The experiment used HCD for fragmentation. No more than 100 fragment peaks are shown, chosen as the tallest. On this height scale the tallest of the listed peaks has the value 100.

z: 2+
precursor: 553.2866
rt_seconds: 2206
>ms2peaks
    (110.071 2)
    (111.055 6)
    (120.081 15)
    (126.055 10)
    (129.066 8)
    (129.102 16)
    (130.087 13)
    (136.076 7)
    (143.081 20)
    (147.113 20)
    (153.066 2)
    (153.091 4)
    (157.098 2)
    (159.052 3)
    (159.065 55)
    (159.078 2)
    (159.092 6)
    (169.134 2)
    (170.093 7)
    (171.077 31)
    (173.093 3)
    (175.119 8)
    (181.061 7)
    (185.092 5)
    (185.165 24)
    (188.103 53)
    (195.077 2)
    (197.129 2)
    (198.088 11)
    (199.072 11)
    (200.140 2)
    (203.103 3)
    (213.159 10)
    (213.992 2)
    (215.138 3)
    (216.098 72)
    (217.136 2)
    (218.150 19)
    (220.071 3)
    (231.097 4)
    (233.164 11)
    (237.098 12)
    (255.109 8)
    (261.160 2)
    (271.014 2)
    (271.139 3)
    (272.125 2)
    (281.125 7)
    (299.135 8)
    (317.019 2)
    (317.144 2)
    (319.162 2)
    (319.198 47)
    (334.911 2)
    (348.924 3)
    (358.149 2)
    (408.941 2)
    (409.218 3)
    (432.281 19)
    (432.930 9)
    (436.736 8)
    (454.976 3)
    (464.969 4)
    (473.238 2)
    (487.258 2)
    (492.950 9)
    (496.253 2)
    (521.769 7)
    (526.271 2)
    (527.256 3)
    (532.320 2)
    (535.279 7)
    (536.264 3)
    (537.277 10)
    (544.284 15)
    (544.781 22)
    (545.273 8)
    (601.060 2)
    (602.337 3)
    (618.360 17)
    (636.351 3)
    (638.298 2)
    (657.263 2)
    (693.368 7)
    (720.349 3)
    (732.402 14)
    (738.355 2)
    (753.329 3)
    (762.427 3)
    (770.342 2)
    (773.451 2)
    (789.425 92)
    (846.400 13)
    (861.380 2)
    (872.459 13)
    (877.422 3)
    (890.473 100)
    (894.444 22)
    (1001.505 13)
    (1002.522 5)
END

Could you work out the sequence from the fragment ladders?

The precursor m/z of 553.2866 at charge 2+ translates to a neutral mass of 1104.559 Da.

The y series goes from the C-terminus, and its starting value is water plus a proton (19.018):
y1 147.113: +128.095 = K
y2 218.150: +71.037 = A
y3 319.198: +101.048 = T
y4 432.281: +113.083 = L/I
y5 618.360: +186.079 = W
y6 732.402: +114.042 = N
y7 789.425: +57.023 = G
y8 890.473: +101.048 = T
How far from the last y ion to MH+? 215.09 = perhaps N + T, or Q + S (order unknown)

b series from the N-terminal end, starting value H+ (1.007):
b2 216.098: +215.091 = perhaps N + T, or Q + S (order unknown)
b3 317.144: +101.046 = T

Combined: [215.091 Da]TGNWLTAK. These steps give only the mass of each gap. Any L could be I.

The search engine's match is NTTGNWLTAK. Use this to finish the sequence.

215.091: NT, 215.091 by calculation
Calculated mass 1104.556 Da; observed 1104.559 Da.

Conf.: 99%
Fragment ions: {"y8": 890.473, "y7": 789.425, "b2": 216.098, "a2": 188.103, "y3": 319.198, "y1": 147.113, "y4": 432.281, "y2": 218.150, "y5": 618.360, "y1-18": 129.102, "precursor-18(2+)": 544.284, "y6": 732.402, "y8-18": 872.459, "y1-17": 130.087, "b2-18": 198.088, "b2-17": 199.072, "y8-18(2+)": 436.736, "b3-18": 299.135, "imm(W)": 159.092, "internal-TT-18": 185.092, "internal-LT": 215.138, "internal-TT": 203.103, "internal-TA": 173.093, "b6-17": 657.263, "internal-TG": 159.078, "y2-18": 200.140, "b3": 317.144, "b7-17": 770.342, "internal-GNW": 358.149, "y9-18(2+)": 487.258, "internal-LT-18": 197.129}